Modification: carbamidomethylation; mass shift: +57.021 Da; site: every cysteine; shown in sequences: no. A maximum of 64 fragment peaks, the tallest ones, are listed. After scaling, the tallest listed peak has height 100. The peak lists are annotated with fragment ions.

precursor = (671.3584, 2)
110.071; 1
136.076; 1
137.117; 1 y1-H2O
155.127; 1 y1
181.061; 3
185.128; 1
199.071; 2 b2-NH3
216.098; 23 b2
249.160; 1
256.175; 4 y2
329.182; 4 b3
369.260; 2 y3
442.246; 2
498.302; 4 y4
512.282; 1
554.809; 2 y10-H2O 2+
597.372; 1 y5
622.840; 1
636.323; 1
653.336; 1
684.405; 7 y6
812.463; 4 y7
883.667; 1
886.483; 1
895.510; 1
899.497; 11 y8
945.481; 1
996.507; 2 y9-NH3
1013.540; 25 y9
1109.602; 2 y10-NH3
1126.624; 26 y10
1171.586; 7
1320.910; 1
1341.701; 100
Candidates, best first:
1. SQLNSQSVEITK(+8.01) (high, 99%)
Mods: a heavy SILAC label on K12
Elemental formula: C49[13C]6H96N14[15N]2O22
Error: -0.3 ppm

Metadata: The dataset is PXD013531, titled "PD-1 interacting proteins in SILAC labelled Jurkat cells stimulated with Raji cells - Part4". Taxon: Homo sapiens. Recorded for this sample: strain: Jurkat T cells with heavy-labelled Raji B cells; material: PD-1-OST affinity-purified complexes from cell lysate; extract: Strep-Tactin affinity purification. Digestion protease: trypsin. Tandem mass spectra were obtained on Orbitrap Fusion Lumos. Charge deconvolution was applied to those fragments whose charge was readable.